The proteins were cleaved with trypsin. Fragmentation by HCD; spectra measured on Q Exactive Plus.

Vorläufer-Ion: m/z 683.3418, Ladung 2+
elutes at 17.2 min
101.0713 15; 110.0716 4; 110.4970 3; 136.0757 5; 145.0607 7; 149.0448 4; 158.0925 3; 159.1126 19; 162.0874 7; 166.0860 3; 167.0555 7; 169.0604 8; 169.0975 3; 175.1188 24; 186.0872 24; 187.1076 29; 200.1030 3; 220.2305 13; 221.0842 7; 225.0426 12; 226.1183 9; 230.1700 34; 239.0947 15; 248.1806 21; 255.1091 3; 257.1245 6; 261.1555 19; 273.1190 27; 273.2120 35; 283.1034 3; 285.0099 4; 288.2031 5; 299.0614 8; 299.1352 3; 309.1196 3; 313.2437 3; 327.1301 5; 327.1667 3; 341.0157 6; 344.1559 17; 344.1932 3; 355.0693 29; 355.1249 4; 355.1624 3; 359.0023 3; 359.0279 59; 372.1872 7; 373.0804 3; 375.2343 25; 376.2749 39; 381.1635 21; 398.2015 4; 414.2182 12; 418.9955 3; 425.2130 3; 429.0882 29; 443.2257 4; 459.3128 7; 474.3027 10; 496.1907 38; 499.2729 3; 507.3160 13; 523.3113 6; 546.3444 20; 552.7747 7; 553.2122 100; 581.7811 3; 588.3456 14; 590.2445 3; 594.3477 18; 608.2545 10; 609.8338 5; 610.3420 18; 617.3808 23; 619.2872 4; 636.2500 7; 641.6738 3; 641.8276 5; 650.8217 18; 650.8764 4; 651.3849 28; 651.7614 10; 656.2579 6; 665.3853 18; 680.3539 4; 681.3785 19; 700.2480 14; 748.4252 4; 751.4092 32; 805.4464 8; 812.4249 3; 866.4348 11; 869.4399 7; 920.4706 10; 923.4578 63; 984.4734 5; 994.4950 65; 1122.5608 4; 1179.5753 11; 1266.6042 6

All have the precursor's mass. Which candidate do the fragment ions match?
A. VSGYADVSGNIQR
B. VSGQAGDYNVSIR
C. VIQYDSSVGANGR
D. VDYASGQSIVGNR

VSGQAGDYNVSIR, choice B. For the b and y ions, the match counts are 5 for A, 15 for B, 2 for C and 2 for D.

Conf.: confident
Fragment ions: y9 994.4950 | y8 923.4578 | y6 751.4092 | b2 187.1076 | int. SGQ 273.1190 | y3 375.2343 | y1 175.1188 | a2 159.1126 | int. SGQA 344.1559 | Imm-Q 101.0713 | y5 588.3456 | y11 1179.5753 | y7 866.4348 | y4 474.3027 | b3-H2O 226.1183 | b4 372.1872 | y10-H2O^2 552.7747 | y12 1266.6042 | int. GQA 257.1245 | Imm-Y 136.0757 | y2 288.2031 | b5 443.2257 | y10 1122.5608 | y11-NH3^2 581.7811 | b2-H2O 169.0975 | a4 344.1932 | int. SGQ-H2O 255.1091 | y1-NH3 158.0925 | b5-H2O 425.2130 | b4-NH3 355.1624